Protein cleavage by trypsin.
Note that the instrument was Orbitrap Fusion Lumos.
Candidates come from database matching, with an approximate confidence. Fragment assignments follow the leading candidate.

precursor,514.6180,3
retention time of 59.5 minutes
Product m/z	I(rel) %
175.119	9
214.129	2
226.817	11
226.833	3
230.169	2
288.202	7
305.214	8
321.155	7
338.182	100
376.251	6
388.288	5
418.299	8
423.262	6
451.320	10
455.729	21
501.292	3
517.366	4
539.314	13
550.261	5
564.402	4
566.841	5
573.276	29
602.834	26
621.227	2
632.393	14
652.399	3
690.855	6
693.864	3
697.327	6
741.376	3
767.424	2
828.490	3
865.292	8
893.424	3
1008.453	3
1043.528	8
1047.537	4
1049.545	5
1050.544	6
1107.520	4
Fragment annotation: 175.119 [y1], 214.129 [GR internal], 305.214 [whole tag], 321.155 [y2-NH3], 338.182 [y2], 418.299 [b1], 423.262 [b5++], 455.729 [y7++], 517.366 [b2], 550.261 [y4], 602.834 [b8++], 632.393 [b3], 697.327 [y5], 828.490 [b5-NH3], 893.424 [y7-NH3], 1008.453 [y8-NH3], 1107.520 [y9-NH3]
Candidates: {"[TMTpro]-LVDGRFPDYR": "secure, 99%"}
Elemental formula: C64[13C]7H109N17[15N]2O19
Explained intensity: 60%
Bond coverage: 7 of 9
Stretches of unproven order: G4-R5, P7-D8